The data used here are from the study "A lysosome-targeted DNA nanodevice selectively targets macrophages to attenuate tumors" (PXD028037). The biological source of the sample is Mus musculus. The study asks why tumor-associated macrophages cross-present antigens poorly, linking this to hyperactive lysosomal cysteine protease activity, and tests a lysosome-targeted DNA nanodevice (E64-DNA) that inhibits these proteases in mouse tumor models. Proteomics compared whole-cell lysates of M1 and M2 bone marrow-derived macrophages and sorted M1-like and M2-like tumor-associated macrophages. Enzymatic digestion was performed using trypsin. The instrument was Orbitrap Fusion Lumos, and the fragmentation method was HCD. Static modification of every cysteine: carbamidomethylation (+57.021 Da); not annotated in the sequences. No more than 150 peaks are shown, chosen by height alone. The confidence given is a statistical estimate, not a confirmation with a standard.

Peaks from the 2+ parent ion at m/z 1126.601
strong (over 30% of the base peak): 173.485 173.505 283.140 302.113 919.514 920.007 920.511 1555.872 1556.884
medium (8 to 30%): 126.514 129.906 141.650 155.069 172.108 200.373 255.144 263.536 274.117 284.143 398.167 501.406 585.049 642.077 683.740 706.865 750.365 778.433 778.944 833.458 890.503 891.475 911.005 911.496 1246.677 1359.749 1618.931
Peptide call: DWLPGQPVLENLSQSIQLSK, high, 90%
PTMs: none | Molecular formula: C101H162N26O32 | Explained intensity: 58% | Backbone bonds with an ion: 6 of 19 | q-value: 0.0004 | Protein's organism: Mus musculus | Observed mass: 2251.187 Da
Peaks accounted for: 274.117 a2, 283.140 PGQ internal, 284.143 PGQ internal iso1, 302.113 b2, 778.433 y14++, 833.458 y15-H2O++, 890.503 y8, 911.005 y17-NH3++, 919.514 y17++, 920.007 y17++ iso1, 920.511 y17++ iso2, 1246.677 y11, 1359.749 y12, 1555.872 y14, 1556.884 y14 iso1